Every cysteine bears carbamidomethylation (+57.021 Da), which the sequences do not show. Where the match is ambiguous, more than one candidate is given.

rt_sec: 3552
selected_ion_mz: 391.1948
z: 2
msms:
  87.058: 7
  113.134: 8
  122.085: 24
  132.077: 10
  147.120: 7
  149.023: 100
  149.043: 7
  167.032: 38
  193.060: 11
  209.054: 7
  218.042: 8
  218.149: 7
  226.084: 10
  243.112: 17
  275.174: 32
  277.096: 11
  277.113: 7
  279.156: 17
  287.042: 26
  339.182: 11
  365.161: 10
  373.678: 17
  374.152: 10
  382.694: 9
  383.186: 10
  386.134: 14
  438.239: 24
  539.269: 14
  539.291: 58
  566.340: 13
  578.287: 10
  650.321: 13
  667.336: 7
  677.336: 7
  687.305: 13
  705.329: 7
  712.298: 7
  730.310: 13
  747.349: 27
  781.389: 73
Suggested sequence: NQTYGAK
Match confidence: confident, 99%
Close rivals: none close
PTMs: none
Formula: C33H52N10O12
Mass error: -2.0 ppm
Share of listed intensity explained: 33%
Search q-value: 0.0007
Measured neutral mass: 780.375 Da
Annotation: 218.149 y_2 | 226.084 b_2-NH3 | 243.112 b_2 | 275.174 y_3 | 438.239 y_4 | 539.291 y_5 | 650.321 y_6-NH3 | 667.336 y_6 | 781.389 prec

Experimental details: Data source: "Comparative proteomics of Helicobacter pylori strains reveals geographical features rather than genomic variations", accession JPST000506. The peptides result from digestion with trypsin.